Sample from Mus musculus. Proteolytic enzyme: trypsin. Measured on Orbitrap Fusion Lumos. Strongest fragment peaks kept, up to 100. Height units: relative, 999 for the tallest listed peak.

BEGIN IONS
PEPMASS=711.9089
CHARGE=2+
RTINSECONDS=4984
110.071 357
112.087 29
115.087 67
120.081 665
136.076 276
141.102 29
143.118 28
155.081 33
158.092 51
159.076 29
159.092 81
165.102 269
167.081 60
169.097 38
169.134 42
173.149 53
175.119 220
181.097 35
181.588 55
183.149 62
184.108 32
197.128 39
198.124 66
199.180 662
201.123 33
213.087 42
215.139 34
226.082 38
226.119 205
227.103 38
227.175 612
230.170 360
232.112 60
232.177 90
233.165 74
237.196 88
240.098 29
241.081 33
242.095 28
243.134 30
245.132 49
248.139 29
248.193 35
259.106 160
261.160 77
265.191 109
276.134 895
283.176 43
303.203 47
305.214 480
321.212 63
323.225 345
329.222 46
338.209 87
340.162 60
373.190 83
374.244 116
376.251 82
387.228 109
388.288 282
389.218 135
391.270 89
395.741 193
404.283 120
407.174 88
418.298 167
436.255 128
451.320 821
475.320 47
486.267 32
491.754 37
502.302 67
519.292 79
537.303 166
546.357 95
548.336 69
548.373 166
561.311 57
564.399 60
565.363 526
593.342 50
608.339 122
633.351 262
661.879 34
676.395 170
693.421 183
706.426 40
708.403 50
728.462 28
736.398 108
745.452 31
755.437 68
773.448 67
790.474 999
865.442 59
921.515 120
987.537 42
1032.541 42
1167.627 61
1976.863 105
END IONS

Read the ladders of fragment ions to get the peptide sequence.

Since the precursor at m/z 711.9089 has charge 2+, its neutral mass is 1421.803 Da.

Take water plus a proton (19.018) as the start and read the y series from the C-terminus:
y1 451.320: +432.302 = K(+304.21)
y2 565.363: +114.043 = N
y3 693.421: +128.058 = Q
y4 790.474: +97.053 = P
y5 921.515: +131.041 = M
Going from the last y ion to the whole peptide (MH+): 501.30 = a gap (residues unknown)

b series from the N-terminal end, starting value H+ (1.007):
b2 227.175: +226.168 = a gap consistent with L/I + L/I
b3 374.244: +147.069 = F
b4 502.302: +128.058 = Q

So far the sequence reads <226.168>FQMPQNK(+304.21), with masses in place of the unread parts.

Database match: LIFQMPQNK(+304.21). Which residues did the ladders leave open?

Gap 226.168 -> LI (226.168)
The whole peptide comes to 1421.803 Da, against 1421.803 measured.

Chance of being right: 99%
Fragment ions:
- immonium F, 120.081
- internal PQ-CO, 198.124
- a2, 199.180
- internal PQ, 226.119
- b2, 227.175
- internal IF-CO, 233.165
- internal FQ-CO, 248.139
- internal IF, 261.160
- internal FQ, 276.134
- intact tag, 305.214
- internal PQN, 340.162
- b3, 374.244
- y4-NH3^2, 387.228
- internal IFQ, 389.218
- y4^2, 395.741
- internal FQM, 407.174
- y1, 451.320
- b4, 502.302
- y2-NH3, 548.336
- y2, 565.363
- y3-NH3, 676.395
- y3, 693.421
- y4-NH3, 773.448
- y4, 790.474
- y5, 921.515
- y6-NH3, 1032.541